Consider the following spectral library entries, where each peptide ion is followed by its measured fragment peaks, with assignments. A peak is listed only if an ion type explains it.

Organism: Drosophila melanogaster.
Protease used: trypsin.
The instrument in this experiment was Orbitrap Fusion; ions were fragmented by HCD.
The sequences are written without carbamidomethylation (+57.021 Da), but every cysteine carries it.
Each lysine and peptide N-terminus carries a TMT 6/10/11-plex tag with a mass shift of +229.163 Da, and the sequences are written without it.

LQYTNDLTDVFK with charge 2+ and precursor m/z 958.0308
120.081:12[imm(F)]  136.075:28[imm(Y)]  230.170:100[tag ion]  315.259:24[a1]  343.254:41[b1]
376.275:23[y1]  443.317:10[a2]  471.312:40[b2]  523.344:26[y2]  606.380:6[a3]
622.412:27[y3]  634.377:13[b3]  735.425:8[b4]  737.440:7[y4]  838.488:10[y5]
849.465:5[b5]  951.570:8[y6]  952.574:9[y6 isotope]  964.491:27[b6]  1293.649:13[b9]
How sure: confident, 99%